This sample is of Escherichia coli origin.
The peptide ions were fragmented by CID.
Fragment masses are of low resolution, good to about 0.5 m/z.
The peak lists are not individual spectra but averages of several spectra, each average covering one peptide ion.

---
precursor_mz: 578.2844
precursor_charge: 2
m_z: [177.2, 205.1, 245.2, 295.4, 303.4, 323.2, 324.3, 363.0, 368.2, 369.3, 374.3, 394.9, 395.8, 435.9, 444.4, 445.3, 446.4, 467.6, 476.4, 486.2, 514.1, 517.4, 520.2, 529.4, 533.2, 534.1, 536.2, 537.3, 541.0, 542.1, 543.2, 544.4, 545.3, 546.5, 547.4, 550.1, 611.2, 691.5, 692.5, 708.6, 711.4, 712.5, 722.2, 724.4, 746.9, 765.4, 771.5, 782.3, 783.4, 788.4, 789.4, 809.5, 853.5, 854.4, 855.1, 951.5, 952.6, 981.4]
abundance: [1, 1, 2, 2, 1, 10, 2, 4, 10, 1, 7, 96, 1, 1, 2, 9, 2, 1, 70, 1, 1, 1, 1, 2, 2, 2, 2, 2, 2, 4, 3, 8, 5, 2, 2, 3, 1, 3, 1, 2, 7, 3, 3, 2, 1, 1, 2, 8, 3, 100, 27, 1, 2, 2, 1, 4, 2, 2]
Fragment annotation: 374.3 = y3, 445.3 = y4, 544.4 = y5, 691.5 = y6, 788.4 = y7, 394.9 = y7(2+), 951.5 = y8, 476.4 = y8(2+), 550.1 = y9(2+), 368.2 = b3, 711.4 = b6, 782.3 = b7, 853.5 = b8, 369.3 = b3+i, 446.4 = y4+i, 692.5 = y6+i, 712.5 = b6+i, 783.4 = b7+i, 789.4 = y7+i, 854.4 = b8+i, 952.6 = y8+i
First choice: GFYPM(ox)VAAQR - 0.99
Modified residues: oxidation on M5
Explained intensity: 83%
Bond coverage: 8 of 9
Protein match: Soluble lytic murein transglycosylase (slt, P0AGC3)
Location: 377-386
Species: Escherichia coli
Order taken from the database: Q9-R10